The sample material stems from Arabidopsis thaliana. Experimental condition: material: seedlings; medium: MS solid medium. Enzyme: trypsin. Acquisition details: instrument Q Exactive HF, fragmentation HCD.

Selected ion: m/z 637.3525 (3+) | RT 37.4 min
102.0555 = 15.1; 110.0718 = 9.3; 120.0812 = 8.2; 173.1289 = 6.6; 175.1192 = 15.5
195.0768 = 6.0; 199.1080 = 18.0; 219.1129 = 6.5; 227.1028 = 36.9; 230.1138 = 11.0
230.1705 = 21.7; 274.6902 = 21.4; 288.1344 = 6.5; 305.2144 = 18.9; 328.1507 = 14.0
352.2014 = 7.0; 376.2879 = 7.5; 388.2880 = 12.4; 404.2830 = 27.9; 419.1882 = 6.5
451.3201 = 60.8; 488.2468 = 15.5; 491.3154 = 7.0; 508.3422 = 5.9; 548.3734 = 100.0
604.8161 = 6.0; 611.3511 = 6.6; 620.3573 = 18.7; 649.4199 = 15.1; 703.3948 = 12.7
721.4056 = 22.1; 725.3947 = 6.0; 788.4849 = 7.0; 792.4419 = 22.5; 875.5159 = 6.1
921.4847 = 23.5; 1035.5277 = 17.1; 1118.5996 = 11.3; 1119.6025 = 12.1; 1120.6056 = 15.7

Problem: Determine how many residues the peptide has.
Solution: 12 residues long.

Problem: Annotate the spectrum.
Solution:
ion	m/z
y2	548.3734
y1	451.3201
int. PE	227.1028
b1	404.2830
b6	921.4847
b5	792.4419
b4	721.4056
y2++	274.6902
tag ion	305.2144
b3	620.3573
int. TP	199.1080
b7	1035.5277
y7 M+2	1120.6056
y3	649.4199
E immonium	102.0555
int. PET	328.1507
b4-H2O	703.3948
y7 M+1	1119.6025
y7	1118.5996
a1	376.2879
b2	491.3154
y5	875.5159

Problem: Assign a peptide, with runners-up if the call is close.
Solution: [TMTpro]-VSETAENPETPK[TMTpro], probability 99%

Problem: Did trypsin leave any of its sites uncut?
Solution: No missed sites.

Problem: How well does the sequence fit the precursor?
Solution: Since the calculated m/z is 637.3503, the error works out to +3.5 ppm.

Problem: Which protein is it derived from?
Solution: U2 small nuclear ribonucleoprotein A' (U2A', P43333), residues 182 to 193; number of other genes with the same peptide: 2.